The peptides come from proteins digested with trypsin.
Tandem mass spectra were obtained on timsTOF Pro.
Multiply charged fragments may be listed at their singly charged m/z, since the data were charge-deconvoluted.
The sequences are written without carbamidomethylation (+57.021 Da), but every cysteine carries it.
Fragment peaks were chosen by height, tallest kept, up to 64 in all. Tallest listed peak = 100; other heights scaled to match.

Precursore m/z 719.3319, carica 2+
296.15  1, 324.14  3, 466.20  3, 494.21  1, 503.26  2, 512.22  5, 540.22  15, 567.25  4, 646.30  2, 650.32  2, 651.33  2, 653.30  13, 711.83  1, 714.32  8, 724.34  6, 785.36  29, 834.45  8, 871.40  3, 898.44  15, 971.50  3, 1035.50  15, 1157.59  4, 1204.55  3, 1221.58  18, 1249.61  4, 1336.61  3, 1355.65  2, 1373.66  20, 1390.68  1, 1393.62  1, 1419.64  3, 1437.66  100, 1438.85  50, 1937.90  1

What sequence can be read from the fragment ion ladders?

Taking the precursor at m/z 719.3319 with its charge of 2+, we get a neutral mass of 1436.649 Da.

Start at 19.018 (water plus a proton) and follow the y series from the C-terminus:
y(n) 466.20: +447.18 = an unassigned stretch
y(n) 567.25: +101.05 = T
y(n) 714.32: +147.07 = F
y(n) 785.36: +71.04 = A
y(n) 898.44: +113.08 = L/I
y(n) 1035.50: +137.06 = H
y(n) 1221.58: +186.08 = W
y(n) 1336.61: +115.03 = D
Gap between the last y ion and the whole peptide (MH+): 101.05 = T

b ions read from the N-terminal end; the starting point is a proton (1.007):
b(n) 540.22: +539.21 = an unassigned stretch
b(n) 653.30: +113.08 = L/I
b(n) 724.34: +71.04 = A
b(n) 871.40: +147.06 = F

From these steps alone: TDWHLAFT<gap 447.18>. Each L may be isoleucine.

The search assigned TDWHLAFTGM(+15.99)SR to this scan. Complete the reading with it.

The gap of 447.18 is GM(+15.99)SR, calculated 447.190.
Its calculated mass is 1436.651 Da, and the precursor gives 1436.649.

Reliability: confident
Explained peaks:
ion	m/z
y4	466.20
y5-CH4SO	503.26
a4	512.22
b4	540.22
y5	567.25
y6-CH4SO	650.32
b5	653.30
y6	714.32
b6	724.34
y7	785.36
y8-CH4SO	834.45
b7	871.40
y8	898.44
y9-CH4SO	971.50
y9	1035.50
y10-CH4SO	1157.59
y10-NH3	1204.55
y10	1221.58
y11	1336.61
precursor	1437.66